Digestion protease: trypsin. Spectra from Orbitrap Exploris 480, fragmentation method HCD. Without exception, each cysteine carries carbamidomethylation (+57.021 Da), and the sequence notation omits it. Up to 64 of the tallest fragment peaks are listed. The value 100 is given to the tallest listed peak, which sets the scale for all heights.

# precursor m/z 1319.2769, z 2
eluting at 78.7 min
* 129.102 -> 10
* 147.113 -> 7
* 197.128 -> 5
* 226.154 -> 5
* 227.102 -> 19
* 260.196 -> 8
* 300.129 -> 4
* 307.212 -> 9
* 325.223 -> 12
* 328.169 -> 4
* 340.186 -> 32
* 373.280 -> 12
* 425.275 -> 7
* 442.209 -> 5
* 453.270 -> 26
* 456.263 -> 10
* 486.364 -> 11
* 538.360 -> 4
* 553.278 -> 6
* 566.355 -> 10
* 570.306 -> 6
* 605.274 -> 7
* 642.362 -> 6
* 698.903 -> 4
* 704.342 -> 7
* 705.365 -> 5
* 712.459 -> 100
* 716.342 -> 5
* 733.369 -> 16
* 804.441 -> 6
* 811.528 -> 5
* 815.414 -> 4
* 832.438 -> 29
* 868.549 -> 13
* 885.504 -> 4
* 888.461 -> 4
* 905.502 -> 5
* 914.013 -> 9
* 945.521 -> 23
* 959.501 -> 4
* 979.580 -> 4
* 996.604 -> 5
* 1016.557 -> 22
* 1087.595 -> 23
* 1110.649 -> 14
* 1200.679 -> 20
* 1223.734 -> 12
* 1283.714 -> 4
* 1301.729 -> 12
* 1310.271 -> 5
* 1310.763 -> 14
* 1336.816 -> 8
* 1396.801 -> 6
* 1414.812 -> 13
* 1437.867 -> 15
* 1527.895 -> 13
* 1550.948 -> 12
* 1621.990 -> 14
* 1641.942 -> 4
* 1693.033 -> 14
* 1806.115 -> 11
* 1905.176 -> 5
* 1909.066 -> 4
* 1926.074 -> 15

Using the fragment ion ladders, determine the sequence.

Precursor at m/z 1319.2769 and 2+, hence neutral mass 2636.539 Da.

From a start of water plus a proton (19.018), the y ions read from the C-terminal end:
y1 147.113: +128.095 = K
y2 260.196: +113.083 = L/I
y3 373.280: +113.084 = L/I
y4 486.364: +113.084 = L/I
y6 712.459: +226.095 = a gap that may be E + P (this step gives no order)
y7 811.528: +99.069 = V
y8 868.549: +57.021 = G
y9 996.604: +128.055 = Q
y10 1110.649: +114.045 = N
y11 1223.734: +113.085 = L/I
y12 1336.816: +113.082 = L/I
y13 1437.867: +101.051 = T
y14 1550.948: +113.081 = L/I
y15 1621.990: +71.042 = A
y16 1693.033: +71.043 = A
y17 1806.115: +113.082 = L/I
y18 1905.176: +99.061 = V
From the last y ion to the intact peptide (MH+): 732.37 = a stretch that the mass alone does not identify

Reading from the N-terminal end, the b series starts at a proton (1.007):
b2 226.154: +225.147 = a gap that may be K + P (this step gives no order)
b3 325.223: +99.069 = V
b4 456.263: +131.040 = M
b5 570.306: +114.043 = N
b6 733.369: +163.063 = Y
b7 832.438: +99.069 = V
b8 945.521: +113.083 = L/I
b9 1016.557: +71.036 = A
b10 1087.595: +71.038 = A
b11 1200.679: +113.084 = L/I
b12 1301.729: +101.050 = T
b13 1414.812: +113.083 = L/I
b14 1527.895: +113.083 = L/I
b15 1641.942: +114.047 = N
b? 1926.074: +284.132 = a gap that may be F + H (this step gives no order)

These steps get as far as {225.147}VMNYVLAALTLLNQGV{226.095}LLLK, leaving the gaps open. Any L could be I.

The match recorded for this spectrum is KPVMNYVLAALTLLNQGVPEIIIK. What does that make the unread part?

KP accounts for the 225.147 gap (calc. 225.148).
PE accounts for the 226.095 gap (calc. 226.095).
Total: 2636.534 Da calculated, 2636.539 Da from the precursor.

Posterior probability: 0.99
Assigned peaks:
  129.10 y1-H2O+
  147.11 y1+
  197.13 int(PV)
  226.15 b2+
  227.10 int(PE)
  260.20 y2+
  300.13 int(NQG)
  307.21 b3-H2O+
  325.22 b3+
  328.17 int(PVM)
  340.19 int(PEI)
  373.28 y3+
  442.21 int(PVMN)
  453.27 int(PEII)
  456.26 b4+
  486.36 y4+
  553.28 b5-NH3+
  566.36 int(PEIII)
  570.31 b5+
  605.27 int(PVMNY)
  642.36 b12-H2O++
  698.90 b13-H2O++
  704.34 int(PVMNYV)
  712.46 y6+
  716.34 b6-NH3+
  733.37 b6+
  804.44 a7+
  811.53 y7+
  815.41 b7-NH3+
  832.44 b7+
  868.55 y8+
  885.50 b16++
  905.50 b17-NH3++
  914.01 b17++
  945.52 b8+
  979.58 y9-NH3+
  996.60 y9+
  1016.56 b9+
  1087.60 b10+
  1110.65 y10+
  1200.68 b11+
  1223.73 y11+
  1283.71 b12-H2O+
  1301.73 b12+
  1310.27 precursor-H2O++
  1310.76 precursor-NH3++
  1336.82 y12+
  1396.80 b13-H2O+
  1414.81 b13+
  1437.87 y13+
  1527.90 b14+
  1550.95 y14+
  1621.99 y15+
  1641.94 b15+
  1693.03 y16+
  1806.12 y17+
  1905.18 y18+
  1909.07 b18-NH3+
  1926.07 b18+